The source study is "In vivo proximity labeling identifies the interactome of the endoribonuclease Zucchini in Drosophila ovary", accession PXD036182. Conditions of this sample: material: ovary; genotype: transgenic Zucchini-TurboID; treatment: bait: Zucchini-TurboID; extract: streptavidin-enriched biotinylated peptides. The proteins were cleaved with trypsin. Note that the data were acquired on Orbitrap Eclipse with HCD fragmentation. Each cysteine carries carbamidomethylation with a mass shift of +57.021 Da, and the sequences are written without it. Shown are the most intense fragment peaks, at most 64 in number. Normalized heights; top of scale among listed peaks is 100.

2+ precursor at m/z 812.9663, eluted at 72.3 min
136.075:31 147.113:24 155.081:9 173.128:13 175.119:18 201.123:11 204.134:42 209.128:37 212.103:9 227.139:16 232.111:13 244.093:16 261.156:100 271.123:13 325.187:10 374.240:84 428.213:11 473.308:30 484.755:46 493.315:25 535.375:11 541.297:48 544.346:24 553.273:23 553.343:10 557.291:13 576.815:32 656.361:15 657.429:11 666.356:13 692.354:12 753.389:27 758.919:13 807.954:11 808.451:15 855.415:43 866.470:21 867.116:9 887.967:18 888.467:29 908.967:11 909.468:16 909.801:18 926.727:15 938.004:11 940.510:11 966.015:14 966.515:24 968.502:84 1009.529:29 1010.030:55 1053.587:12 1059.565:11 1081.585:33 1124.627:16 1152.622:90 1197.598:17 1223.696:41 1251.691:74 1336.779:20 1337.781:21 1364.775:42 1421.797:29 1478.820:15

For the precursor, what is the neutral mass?
1623.918 Da, where the mass equals 2 times (m/z − 1.00728).

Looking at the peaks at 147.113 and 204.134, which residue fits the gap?
Observed 57.021, residue mass 57.021, matched to glycine (G).

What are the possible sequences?
MRYVAAYLLAVLGGK
Match confidence: very high

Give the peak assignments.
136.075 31 imm. Y
147.113 24 y1+
155.081 9 unassigned
173.128 13 unassigned
175.119 18 unassigned
201.123 11 unassigned
204.134 42 y2+
209.128 37 unassigned
212.103 9 unassigned
227.139 16 unassigned
232.111 13 unassigned
244.093 16 unassigned
261.156 100 y3+
271.123 13 b2-NH3+
325.187 10 unassigned
374.240 84 y4+
428.213 11 b7++
473.308 30 y5+
484.755 46 b8++
493.315 25 unassigned
535.375 11 unassigned
541.297 48 b9++
544.346 24 y6+
553.273 23 unassigned
553.343 10 unassigned
557.291 13 unassigned
576.815 32 b10++
656.361 15 unassigned
657.429 11 y7+
666.356 13 unassigned
692.354 12 b6+
753.389 27 unassigned
758.919 13 unassigned
807.954 11 unassigned
808.451 15 unassigned
855.415 43 b7+
866.470 21 unassigned
867.116 9 unassigned
887.967 18 unassigned
888.467 29 unassigned
908.967 11 unassigned
909.468 16 unassigned
909.801 18 unassigned
926.727 15 unassigned
938.004 11 unassigned
940.510 11 a8+
966.015 14 unassigned
966.515 24 unassigned
968.502 84 b8+
1009.529 29 unassigned
1010.030 55 unassigned
1053.587 12 a9+
1059.565 11 unassigned
1081.585 33 b9+
1124.627 16 a10+
1152.622 90 b10+
1197.598 17 unassigned
1223.696 41 a11+
1251.691 74 b11+
1336.779 20 a12+
1337.781 21 y13+
1364.775 42 b12+
1421.797 29 b13+
1478.820 15 b14+

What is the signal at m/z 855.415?
Ion: b7+. m/z: 855.415. Corresponds to the first 7 residues (MRYVAAY), charge 1+.

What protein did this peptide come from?
Large ribosomal subunit protein P2 (RpLP2, P05389), residues 1 to 15; it is shared, with other genes numbering 1.